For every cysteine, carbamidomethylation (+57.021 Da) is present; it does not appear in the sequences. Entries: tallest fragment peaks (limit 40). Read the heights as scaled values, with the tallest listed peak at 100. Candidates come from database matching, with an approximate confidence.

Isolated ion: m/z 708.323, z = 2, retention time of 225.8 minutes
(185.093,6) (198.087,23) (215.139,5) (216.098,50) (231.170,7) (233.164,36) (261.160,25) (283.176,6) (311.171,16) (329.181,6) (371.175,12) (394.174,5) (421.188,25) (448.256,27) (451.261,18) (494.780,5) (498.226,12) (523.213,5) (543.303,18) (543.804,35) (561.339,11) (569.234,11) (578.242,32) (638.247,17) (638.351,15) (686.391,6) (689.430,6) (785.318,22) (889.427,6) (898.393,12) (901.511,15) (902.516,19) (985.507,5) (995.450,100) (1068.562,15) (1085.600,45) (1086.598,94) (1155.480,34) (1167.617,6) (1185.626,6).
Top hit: FLCPLFDESCK (99%)
Mods: only the fixed ones | Calculated monoisotopic mass: 1414.6261 Da | Bond coverage: 7 of 10 | Protein match: Insulin-degrading enzyme (IDE, P14735) | Location: 169-179 | Precursor neutral mass: 1414.631 Da
Marked peaks: 233.164: a2; 261.160: b2; 371.175: internal LCP; 394.174: y3; 421.188: b3; 498.226: y8^2; 523.213: y4; 569.234: y9-H2O^2; 578.242: y9^2; 638.247: y5; 785.318: y6; 898.393: y7; 995.450: y8; 1155.480: y9

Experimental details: Biological source: Homo sapiens. Experimental condition: material: cell lysate tryptic digest; method: 1D RP UHPLC-MS/MS, 480 min gradient. Note that fragmentation was by HCD.